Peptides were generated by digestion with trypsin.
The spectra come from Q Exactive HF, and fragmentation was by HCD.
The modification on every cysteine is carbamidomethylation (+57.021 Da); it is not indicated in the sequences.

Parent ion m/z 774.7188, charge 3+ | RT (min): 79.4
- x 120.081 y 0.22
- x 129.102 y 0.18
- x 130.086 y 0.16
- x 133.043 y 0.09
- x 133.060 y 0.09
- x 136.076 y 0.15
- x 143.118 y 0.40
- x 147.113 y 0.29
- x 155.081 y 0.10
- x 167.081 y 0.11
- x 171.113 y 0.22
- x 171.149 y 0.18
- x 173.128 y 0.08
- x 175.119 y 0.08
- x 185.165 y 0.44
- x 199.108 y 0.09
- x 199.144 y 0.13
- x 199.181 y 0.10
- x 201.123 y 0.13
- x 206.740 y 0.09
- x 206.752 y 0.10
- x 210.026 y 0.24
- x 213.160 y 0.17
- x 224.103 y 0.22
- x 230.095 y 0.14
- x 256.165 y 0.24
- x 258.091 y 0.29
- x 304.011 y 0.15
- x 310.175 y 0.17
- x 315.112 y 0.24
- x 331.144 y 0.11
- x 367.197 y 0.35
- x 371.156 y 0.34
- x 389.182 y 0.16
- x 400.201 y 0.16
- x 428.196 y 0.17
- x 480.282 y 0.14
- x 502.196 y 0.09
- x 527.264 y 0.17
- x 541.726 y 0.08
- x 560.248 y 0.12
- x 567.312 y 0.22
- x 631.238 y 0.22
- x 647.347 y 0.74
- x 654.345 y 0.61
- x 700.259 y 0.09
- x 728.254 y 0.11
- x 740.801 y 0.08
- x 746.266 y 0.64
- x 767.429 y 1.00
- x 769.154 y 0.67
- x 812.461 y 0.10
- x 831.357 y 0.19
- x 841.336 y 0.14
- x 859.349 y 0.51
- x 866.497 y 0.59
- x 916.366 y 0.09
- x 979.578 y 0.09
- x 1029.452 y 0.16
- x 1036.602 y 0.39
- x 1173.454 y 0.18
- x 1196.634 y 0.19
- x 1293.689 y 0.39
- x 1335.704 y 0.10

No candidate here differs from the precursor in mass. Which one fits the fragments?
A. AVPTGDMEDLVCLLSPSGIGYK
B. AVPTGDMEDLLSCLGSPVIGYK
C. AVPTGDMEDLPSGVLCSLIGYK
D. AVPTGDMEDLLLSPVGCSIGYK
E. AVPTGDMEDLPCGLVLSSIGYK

Best fit: E
The counts of b and y ions that match are 9 for A, 9 for B, 10 for C, 10 for D and 16 for E.

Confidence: 99%
Labelled peaks: 767.429 y7 | 647.347 y12^2+ | 654.345 y6 | 866.497 y8 | 185.165 internal LV-CO | 143.118 a2 | 1036.602 y10 | 1293.689 y12 | 367.197 y3 | 371.156 internal PTGD | 147.113 y1 | 258.091 internal PC | 315.112 internal PCG | 631.238 internal PTGDME | 171.113 b2 | 567.312 y5 | 1196.634 y11 | 129.102 y1-H2O | 213.160 internal LV | 428.196 internal LPCG | 527.264 internal PCGLV | 310.175 y2 | 130.086 y1-NH3 | 1029.452 b10 | 136.076 immonium Y | 230.095 internal PC-CO | 480.282 y4 | 201.123 internal LS | 331.144 internal CGL | 979.578 y9 | 502.196 internal PTGDM | 916.366 b9 | 199.108 internal PT | 133.043 immonium C(cam) | 173.128 internal LS-CO